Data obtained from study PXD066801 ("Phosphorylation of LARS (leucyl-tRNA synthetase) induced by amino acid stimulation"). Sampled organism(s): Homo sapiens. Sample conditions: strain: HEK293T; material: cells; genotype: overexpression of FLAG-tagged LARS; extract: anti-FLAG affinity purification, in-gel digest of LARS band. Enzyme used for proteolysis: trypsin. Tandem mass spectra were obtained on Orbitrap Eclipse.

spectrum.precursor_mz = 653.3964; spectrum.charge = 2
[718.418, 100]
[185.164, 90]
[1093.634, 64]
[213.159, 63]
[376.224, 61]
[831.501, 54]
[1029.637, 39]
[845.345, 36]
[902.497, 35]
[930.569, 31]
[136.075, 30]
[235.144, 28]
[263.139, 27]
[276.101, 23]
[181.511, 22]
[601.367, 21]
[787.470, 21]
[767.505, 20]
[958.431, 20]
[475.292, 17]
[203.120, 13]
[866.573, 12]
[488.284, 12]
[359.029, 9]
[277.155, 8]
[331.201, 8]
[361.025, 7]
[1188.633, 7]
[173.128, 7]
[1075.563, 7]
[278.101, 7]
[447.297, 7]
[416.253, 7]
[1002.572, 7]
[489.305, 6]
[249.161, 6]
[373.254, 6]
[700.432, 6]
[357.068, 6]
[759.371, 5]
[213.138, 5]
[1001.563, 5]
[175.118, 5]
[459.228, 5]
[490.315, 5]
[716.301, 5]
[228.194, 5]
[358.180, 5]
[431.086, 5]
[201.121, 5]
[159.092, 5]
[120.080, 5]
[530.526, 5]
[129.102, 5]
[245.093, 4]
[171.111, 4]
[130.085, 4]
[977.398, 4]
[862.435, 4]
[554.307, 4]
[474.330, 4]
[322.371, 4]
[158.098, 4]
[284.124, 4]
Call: VIYVLPM[Oxidation]LTIK [high, 99%]
Calculated monoisotopic mass: 1304.7778 Da
Share of listed intensity explained: 65%
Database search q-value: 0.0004
Organism: Homo sapiens
Observed mass: 1304.778 Da
Order not fixed by the main ion series: V1-I2, P6-M7, L8-K11
What each peak is:
[718.418, 100] y6
[185.164, 90] a2
[1093.634, 64] y9
[213.159, 63] b2
[376.224, 61] b3
[831.501, 54] y7
[1029.637, 39] y9-CH4SO
[845.345, 36] unknown
[902.497, 35] unknown
[930.569, 31] y8
[136.075, 30] immonium Y
[235.144, 28] internal-YV-CO
[263.139, 27] internal-YV
[276.101, 23] unknown
[181.511, 22] unknown
[601.367, 21] unknown
[787.470, 21] unknown
[767.505, 20] y7-CH4SO
[958.431, 20] unknown
[475.292, 17] b4
[203.120, 13] unknown
[866.573, 12] y8-CH4SO
[488.284, 12] unknown
[359.029, 9] unknown
[277.155, 8] internal-IY
[331.201, 8] unknown
[361.025, 7] unknown
[1188.633, 7] unknown
[173.128, 7] unknown
[1075.563, 7] unknown
[278.101, 7] unknown
[447.297, 7] a4
[416.253, 7] y7^2+
[1002.572, 7] unknown
[489.305, 6] internal-IYVL
[249.161, 6] internal-IY-CO
[373.254, 6] unknown
[700.432, 6] unknown
[357.068, 6] unknown
[759.371, 5] unknown
[213.138, 5] unknown
[1001.563, 5] unknown
[175.118, 5] unknown
[459.228, 5] internal-PM[Oxidation]LT
[490.315, 5] unknown
[716.301, 5] unknown
[228.194, 5] unknown
[358.180, 5] internal-LPM[Oxidation]
[431.086, 5] unknown
[201.121, 5] unknown
[159.092, 5] unknown
[120.080, 5] unknown
[530.526, 5] unknown
[129.102, 5] y1-H2O
[245.093, 4] unknown
[171.111, 4] unknown
[130.085, 4] y1-NH3
[977.398, 4] unknown
[862.435, 4] unknown
[554.307, 4] unknown
[474.330, 4] y4
[322.371, 4] unknown
[158.098, 4] unknown
[284.124, 4] unknown
Apparently also in the isolation window: GHYTEGAELVDSVLDVVR, 3+, precursor 653.66. Ions: 175.118 is y1 | 373.254 is y3 | 488.284 is y4 | 601.367 is y5 | 700.432 is y6 | 716.301 is b7 | 787.470 is y7 | 845.345 is b8 | 902.497 is y8 | 958.431 is b9 | 1001.563 is y9